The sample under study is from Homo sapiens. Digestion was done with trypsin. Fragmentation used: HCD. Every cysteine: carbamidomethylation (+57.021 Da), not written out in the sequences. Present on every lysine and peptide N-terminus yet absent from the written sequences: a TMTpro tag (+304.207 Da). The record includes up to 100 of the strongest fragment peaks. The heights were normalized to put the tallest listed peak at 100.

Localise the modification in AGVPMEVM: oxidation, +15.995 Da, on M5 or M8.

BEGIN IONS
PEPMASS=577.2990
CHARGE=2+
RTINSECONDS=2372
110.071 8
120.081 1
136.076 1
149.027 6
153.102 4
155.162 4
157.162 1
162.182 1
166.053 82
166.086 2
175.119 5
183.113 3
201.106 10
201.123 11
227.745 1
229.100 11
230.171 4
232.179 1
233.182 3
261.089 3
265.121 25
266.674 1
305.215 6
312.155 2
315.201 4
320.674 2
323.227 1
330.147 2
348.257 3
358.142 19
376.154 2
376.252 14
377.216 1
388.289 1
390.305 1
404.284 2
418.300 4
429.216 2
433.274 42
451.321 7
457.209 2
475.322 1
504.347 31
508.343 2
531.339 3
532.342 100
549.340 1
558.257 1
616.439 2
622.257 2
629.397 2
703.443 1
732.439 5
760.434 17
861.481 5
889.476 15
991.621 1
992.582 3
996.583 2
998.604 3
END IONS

The modified residue is M8: AGVPMEVM[+15.9949]. Judged by y1 at 166.053, y2 at 265.121 and b5 at 760.434, the fit is to M8 and not to M5.

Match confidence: 0.99
Identified fragments:
166.053  y1
201.106  PM-CO internal
201.123  y2-CH4SO
229.100  PM internal
261.089  ME internal
265.121  y2
305.215  whole tag
348.257  a1
358.142  PME internal
376.154  y3-H2O
376.252  b1
433.274  b2
457.209  VPME internal
504.347  a3
532.342  b3
558.257  y5-CH4SO
622.257  y5
629.397  b4
732.439  a5
760.434  b5
861.481  a6
889.476  b6